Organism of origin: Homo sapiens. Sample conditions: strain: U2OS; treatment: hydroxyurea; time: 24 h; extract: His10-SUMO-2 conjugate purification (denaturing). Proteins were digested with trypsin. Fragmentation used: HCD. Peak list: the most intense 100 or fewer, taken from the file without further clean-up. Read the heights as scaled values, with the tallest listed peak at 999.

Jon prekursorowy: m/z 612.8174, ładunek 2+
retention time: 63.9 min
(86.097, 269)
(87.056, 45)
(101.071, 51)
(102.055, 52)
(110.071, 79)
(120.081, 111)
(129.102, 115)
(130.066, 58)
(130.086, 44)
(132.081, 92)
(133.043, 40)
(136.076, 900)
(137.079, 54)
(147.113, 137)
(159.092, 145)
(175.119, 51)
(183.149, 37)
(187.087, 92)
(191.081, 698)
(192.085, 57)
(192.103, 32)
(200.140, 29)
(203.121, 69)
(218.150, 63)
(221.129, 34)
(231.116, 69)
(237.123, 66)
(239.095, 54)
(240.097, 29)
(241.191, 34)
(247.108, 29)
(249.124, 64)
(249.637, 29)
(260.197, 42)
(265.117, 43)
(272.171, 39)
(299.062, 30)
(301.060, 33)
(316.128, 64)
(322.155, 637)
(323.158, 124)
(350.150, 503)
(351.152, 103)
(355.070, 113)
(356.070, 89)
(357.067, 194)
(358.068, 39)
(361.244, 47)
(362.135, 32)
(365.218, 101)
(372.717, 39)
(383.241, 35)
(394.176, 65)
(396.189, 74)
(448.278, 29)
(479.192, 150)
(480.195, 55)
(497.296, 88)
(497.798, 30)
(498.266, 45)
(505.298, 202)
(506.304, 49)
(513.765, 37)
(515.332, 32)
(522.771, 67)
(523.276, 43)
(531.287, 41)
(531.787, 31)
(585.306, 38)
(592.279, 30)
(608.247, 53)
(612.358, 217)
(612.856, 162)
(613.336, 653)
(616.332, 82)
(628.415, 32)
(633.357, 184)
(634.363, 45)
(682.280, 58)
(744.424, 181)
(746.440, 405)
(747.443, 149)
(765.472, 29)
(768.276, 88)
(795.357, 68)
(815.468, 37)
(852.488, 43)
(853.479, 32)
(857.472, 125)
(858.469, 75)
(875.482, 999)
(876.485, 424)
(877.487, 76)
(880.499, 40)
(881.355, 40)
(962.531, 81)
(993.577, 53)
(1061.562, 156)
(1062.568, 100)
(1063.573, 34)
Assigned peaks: 147.11 -> y1 +K, 260.20 -> y2 +L, 361.24 -> y3 +T, 448.28 -> y4 +S, 505.30 -> y5 +G, 633.36 -> y6 +Q, 746.44 -> y7 +L, 875.48 -> y8 +E, 1061.56 -> y9 +W, 531.29 -> y9²⁺, 350.15 -> b2 +YW, 479.19 -> b3 +E, 592.28 -> b4 +L, 129.10 -> y1-H2O, 130.09 -> y1-NH3, 616.33 -> y6-NH3, 857.47 -> y8-H2O, 522.77 -> y9-NH3²⁺, 322.16 -> a2, 316.13 -> internal WE, 86.10 -> immonium L/I, 101.07 -> immonium Q, 102.06 -> immonium E, 136.08 -> immonium Y, 159.09 -> immonium W, 137.08 -> immonium Y M+1, 323.16 -> a2 M+1, 351.15 -> b2 M+1, 480.20 -> b3 M+1, 506.30 -> y5 M+1, 523.28 -> y9-NH3²⁺ M+1, 531.79 -> y9²⁺ M+1, 634.36 -> y6 M+1, 747.44 -> y7 M+1, 858.47 -> y8-H2O M+1, 876.49 -> y8 M+1, 877.49 -> y8 M+2, 1062.57 -> y9 M+1, 1063.57 -> y9 M+2
Leading candidate: YWELQGSTLK (very high, 99%)
Elemental formula: C57H85N13O17
Cleavages seen: 9 of 9
Residues the ladder does not order: none